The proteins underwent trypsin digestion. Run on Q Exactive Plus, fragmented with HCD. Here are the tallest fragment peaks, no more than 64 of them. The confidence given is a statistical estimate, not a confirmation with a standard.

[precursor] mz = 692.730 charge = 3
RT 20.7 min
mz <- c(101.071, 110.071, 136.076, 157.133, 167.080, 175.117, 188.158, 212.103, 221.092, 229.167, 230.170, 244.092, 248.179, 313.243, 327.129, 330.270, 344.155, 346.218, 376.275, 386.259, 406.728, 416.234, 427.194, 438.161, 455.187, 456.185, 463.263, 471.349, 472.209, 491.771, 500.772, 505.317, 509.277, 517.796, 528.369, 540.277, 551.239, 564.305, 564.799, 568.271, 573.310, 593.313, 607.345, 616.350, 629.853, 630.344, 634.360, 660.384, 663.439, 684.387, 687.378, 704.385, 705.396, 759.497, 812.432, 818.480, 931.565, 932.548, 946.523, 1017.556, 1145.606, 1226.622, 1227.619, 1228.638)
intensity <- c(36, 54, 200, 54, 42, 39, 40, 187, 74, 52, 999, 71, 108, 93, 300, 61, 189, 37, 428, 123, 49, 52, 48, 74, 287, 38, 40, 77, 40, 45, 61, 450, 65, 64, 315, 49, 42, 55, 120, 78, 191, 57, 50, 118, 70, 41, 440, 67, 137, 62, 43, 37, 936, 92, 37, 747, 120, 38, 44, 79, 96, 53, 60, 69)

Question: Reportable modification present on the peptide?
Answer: Yes, this peptide carries a TMT 6/10/11-plex tag on K4 and a TMT 6/10/11-plex tag on K14.

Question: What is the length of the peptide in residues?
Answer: Residues: 14.

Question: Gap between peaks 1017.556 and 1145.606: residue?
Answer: The difference is 128.050, which corresponds to glutamine (Q), residue mass 128.059.

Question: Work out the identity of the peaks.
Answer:
y1 376.28
y2 505.32
y3 634.36
y4 705.40
y5 818.48
y6 931.57
b2 221.09
b4^2 346.22
b7 1017.56
b7^2 509.28
b8 1145.61
b8^2 573.31
b9^2 629.85
y3-H2O 616.35
b7-NH3^2 500.77
b8-H2O^2 564.31
b8-NH3^2 564.80
internal PN 212.10
internal DQ 244.09
internal PND 327.13
internal PNDQ 455.19
internal LK[+229.1629] 471.35
internal GLK[+229.1629] 528.37
internal PNDQI 568.27
internal K[+229.1629]PND 684.39
immonium Q 101.07
immonium Y 136.08
intact tag 230.17

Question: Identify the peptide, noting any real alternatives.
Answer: YGLK[+229.1629]PNDQILAEEK[+229.1629]
Reliability: confident, 99%

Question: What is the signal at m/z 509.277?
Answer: The peak at m/z 509.277 is b7^2: the first 7 residues (YGLKPND), charge 2+.

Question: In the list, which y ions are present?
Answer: y1, y2, y3, y4, y5 and y6.

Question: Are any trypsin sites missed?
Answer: None present.